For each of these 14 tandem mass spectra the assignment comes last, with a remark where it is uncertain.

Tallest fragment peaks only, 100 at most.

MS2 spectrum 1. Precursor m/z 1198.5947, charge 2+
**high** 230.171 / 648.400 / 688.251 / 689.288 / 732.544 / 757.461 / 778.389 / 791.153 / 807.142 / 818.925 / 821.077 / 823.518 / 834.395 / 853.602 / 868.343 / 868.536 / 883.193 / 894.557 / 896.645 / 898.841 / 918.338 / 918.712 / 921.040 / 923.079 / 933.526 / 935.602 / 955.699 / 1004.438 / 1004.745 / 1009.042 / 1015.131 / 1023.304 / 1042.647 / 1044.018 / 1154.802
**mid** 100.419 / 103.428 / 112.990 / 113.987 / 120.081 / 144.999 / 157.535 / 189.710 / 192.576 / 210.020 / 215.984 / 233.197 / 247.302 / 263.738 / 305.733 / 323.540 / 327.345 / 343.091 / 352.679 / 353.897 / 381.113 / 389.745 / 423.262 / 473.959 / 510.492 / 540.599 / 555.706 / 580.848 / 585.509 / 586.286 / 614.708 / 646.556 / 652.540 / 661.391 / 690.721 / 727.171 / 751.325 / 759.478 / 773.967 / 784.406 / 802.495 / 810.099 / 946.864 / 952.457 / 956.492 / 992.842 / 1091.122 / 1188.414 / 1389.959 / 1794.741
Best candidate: not identified

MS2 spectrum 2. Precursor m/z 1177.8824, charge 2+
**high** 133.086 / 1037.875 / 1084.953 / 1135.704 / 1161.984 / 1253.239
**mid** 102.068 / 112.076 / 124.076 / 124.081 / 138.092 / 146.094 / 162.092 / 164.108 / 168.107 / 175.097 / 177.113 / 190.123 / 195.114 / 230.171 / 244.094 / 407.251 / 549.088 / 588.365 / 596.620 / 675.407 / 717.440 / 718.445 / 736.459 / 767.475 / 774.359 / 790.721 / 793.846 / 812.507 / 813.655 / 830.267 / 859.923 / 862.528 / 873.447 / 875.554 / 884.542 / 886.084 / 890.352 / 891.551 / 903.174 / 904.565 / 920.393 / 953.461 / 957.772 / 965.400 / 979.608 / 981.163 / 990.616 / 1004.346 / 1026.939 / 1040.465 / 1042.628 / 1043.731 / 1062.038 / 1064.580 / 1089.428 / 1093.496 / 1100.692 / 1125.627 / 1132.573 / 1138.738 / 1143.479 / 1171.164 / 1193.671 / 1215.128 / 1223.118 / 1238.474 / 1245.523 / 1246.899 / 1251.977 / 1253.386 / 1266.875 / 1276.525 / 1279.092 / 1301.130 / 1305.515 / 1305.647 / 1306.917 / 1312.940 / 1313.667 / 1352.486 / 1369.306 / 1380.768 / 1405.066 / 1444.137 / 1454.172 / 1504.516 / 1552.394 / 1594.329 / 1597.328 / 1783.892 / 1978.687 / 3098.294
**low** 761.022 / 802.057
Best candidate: no confident match

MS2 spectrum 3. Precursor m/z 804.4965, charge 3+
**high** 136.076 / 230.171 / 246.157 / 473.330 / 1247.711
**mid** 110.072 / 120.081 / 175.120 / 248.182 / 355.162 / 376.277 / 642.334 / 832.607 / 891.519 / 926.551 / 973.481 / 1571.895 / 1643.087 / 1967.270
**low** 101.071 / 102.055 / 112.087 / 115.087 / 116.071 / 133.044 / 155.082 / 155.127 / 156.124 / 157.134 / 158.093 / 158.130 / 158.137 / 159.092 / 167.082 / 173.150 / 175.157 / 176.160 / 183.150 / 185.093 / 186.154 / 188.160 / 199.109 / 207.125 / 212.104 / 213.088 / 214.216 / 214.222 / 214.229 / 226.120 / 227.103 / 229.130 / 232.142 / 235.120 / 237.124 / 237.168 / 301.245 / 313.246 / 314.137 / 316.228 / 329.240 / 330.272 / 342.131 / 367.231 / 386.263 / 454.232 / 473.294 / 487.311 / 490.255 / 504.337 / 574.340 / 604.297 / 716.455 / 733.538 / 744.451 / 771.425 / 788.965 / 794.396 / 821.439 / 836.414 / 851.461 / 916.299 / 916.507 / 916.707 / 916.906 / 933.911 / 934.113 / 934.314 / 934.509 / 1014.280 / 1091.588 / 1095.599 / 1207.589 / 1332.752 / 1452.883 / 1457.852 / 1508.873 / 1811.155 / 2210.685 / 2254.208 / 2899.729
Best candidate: no confident match

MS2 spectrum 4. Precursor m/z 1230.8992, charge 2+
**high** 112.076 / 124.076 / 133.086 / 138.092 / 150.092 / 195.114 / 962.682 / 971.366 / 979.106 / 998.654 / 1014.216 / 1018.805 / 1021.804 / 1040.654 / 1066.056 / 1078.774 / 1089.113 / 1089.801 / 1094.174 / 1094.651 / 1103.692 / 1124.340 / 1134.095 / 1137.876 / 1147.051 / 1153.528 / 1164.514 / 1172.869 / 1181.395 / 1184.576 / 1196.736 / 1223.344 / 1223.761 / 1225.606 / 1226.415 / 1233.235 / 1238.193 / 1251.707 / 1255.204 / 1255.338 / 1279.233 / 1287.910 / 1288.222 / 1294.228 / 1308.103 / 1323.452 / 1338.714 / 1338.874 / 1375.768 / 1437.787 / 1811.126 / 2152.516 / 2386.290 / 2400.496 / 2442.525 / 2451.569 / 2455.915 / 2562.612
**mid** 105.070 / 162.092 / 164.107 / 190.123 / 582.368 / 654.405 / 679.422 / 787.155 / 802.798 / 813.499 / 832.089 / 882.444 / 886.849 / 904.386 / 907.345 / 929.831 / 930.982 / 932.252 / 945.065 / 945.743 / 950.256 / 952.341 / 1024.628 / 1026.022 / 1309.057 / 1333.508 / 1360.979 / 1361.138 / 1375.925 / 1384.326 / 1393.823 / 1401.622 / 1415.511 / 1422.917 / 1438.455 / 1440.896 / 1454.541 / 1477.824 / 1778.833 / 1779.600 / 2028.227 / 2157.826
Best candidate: unknown

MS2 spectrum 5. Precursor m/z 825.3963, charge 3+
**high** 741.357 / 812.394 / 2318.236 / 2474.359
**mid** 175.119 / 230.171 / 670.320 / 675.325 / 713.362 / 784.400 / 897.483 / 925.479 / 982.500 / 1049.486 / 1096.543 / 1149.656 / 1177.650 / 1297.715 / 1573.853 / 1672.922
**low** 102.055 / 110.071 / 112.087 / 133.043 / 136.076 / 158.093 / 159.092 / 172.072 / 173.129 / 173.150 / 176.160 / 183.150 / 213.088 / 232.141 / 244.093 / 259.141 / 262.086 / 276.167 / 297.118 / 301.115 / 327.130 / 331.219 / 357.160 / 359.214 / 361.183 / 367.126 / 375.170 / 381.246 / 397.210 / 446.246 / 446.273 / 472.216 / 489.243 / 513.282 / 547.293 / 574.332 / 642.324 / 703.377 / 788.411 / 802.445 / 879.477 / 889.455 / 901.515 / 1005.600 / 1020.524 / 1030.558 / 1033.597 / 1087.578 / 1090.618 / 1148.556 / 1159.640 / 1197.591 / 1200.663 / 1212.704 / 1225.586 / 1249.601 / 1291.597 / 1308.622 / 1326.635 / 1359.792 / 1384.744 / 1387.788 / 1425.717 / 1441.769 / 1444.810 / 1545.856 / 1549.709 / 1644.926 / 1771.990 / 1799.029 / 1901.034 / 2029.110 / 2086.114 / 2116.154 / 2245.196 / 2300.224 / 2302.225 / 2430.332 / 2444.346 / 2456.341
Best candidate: no peptide assigned

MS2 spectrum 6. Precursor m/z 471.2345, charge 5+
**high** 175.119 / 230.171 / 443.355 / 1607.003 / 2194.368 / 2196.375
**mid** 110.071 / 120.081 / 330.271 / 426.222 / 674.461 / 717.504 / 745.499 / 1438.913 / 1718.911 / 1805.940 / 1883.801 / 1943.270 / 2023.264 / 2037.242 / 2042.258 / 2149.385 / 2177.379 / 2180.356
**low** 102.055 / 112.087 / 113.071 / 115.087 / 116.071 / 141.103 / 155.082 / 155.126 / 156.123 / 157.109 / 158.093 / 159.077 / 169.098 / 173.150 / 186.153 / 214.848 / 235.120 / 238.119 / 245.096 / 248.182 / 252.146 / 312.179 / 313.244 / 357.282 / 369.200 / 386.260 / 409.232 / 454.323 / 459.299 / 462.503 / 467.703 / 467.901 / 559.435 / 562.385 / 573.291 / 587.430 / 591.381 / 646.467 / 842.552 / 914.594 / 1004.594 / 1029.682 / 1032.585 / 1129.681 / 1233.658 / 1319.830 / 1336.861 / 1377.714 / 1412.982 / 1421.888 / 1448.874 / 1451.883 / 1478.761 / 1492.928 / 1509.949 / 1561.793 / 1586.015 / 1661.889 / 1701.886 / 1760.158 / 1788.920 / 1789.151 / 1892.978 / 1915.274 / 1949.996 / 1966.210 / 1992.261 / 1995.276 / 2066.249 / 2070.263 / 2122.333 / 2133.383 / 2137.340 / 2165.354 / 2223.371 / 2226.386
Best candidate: none found

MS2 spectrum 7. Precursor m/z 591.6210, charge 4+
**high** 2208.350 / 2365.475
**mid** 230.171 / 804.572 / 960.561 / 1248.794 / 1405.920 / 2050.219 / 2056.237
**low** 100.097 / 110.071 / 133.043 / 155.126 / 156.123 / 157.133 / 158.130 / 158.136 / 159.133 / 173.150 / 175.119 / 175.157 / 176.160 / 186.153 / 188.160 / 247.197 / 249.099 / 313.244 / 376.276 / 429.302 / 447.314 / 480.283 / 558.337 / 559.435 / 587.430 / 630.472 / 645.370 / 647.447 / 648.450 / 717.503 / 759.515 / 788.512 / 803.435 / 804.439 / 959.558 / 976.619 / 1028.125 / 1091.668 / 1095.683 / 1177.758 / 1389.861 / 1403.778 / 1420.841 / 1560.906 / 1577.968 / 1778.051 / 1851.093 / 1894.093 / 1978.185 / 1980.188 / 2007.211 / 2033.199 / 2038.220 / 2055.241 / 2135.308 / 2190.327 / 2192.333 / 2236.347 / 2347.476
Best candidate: unknown

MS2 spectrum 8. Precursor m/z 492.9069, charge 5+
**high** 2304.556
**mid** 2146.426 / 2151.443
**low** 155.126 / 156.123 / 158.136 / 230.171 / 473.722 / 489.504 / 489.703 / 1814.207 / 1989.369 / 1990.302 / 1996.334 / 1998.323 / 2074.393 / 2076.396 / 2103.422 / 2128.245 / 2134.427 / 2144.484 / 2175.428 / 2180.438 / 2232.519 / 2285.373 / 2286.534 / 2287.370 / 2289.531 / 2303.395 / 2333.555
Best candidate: (+42.01)-M(+15.99)AAPPQLRALLVVVNALLRK(+229.16)
Probability correct: 0.55
Assigned peaks:
ion	m/z
tag ion	230.17
p-NH3^5	489.50
p-NH3^5 isotope	489.70

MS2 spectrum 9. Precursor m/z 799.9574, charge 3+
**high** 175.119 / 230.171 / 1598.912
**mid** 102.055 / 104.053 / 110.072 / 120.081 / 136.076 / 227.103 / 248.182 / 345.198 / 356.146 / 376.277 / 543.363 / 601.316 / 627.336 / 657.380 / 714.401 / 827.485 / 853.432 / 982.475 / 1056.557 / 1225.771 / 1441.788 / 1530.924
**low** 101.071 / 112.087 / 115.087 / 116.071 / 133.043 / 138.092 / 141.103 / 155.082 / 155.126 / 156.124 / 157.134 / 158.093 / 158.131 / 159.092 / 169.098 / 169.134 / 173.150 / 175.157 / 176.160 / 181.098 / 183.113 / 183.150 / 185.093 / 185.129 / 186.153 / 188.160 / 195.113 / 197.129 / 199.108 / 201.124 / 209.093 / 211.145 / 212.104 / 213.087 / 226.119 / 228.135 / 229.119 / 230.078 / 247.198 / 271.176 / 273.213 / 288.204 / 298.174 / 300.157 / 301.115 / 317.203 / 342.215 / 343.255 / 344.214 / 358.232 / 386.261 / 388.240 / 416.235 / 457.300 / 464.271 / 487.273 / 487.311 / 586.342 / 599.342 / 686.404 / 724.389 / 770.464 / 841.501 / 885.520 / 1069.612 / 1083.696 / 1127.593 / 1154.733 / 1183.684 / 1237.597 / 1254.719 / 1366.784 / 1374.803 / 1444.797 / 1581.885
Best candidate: unassigned

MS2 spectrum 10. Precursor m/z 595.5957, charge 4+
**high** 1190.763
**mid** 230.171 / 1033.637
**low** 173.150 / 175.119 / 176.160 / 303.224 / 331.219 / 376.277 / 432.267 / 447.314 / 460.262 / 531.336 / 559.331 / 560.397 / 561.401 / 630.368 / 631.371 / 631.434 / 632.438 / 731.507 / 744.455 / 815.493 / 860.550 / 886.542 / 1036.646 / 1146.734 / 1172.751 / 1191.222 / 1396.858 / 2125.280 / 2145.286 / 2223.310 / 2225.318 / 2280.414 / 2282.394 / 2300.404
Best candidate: unidentified

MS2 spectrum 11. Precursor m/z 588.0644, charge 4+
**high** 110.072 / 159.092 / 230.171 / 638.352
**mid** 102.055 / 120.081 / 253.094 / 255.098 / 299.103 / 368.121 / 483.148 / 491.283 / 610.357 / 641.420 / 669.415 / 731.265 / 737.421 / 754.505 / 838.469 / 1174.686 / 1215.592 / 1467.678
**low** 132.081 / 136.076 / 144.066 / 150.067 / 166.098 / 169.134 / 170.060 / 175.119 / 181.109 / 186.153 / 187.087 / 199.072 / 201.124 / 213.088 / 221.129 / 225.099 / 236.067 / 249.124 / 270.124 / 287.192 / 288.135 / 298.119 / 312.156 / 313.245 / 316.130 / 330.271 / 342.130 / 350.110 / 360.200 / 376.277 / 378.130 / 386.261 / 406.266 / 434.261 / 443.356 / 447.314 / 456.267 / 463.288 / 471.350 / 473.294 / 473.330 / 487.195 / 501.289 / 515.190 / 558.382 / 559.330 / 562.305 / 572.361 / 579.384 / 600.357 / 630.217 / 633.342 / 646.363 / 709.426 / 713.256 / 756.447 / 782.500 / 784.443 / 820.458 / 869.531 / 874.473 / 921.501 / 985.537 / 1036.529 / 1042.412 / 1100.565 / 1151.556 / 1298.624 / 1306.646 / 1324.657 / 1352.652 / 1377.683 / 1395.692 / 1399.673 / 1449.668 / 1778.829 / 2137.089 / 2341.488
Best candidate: unidentified

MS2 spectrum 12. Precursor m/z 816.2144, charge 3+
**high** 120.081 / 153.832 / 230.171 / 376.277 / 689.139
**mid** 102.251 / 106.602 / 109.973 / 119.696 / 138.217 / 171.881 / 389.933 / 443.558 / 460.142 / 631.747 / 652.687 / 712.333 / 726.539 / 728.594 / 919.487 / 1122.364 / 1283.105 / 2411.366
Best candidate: no reliable match

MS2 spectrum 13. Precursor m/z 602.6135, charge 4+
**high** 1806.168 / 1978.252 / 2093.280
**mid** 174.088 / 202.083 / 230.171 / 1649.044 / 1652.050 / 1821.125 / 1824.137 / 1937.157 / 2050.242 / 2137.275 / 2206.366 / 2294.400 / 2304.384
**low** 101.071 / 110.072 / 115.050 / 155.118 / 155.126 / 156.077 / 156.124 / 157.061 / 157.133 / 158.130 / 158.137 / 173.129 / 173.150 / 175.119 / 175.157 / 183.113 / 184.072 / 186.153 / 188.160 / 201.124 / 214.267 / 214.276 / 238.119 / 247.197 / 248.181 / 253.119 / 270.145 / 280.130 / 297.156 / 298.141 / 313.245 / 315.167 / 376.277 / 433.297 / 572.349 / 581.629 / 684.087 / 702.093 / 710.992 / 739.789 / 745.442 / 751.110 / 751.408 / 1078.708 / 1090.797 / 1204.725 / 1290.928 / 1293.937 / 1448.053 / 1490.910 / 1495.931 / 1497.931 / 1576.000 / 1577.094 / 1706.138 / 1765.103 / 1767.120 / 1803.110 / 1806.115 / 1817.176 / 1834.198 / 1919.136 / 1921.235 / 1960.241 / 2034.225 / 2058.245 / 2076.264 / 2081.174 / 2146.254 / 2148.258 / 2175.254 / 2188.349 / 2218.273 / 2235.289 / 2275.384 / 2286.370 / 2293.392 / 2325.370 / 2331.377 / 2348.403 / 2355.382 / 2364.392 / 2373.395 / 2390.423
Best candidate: none found

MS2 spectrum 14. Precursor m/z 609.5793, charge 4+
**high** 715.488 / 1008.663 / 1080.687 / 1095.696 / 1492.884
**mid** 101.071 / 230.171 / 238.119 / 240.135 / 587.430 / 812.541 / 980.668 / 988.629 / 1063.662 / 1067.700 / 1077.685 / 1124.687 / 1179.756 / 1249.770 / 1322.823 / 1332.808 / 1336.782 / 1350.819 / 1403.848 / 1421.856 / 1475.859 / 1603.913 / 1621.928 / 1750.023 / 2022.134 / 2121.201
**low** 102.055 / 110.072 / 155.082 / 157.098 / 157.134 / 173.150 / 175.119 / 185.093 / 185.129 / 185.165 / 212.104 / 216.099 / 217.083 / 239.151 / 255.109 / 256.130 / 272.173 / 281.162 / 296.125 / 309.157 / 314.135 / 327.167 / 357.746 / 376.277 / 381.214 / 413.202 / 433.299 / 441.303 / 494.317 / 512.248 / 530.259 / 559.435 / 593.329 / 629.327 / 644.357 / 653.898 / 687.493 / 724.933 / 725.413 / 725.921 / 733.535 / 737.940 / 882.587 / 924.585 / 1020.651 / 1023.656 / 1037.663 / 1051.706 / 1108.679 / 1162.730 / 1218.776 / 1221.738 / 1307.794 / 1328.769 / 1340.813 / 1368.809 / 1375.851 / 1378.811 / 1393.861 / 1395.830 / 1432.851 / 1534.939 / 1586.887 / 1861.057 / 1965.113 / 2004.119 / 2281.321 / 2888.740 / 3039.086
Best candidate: unknown

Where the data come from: The sample was obtained from Homo sapiens. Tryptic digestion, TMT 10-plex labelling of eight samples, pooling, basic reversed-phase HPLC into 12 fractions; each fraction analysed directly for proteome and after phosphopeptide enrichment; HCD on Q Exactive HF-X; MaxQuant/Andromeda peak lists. Digestion protease: trypsin. The spectra were recorded on Q Exactive HF-X. Fragments with a clear isotope pattern were recalculated as singly charged ions.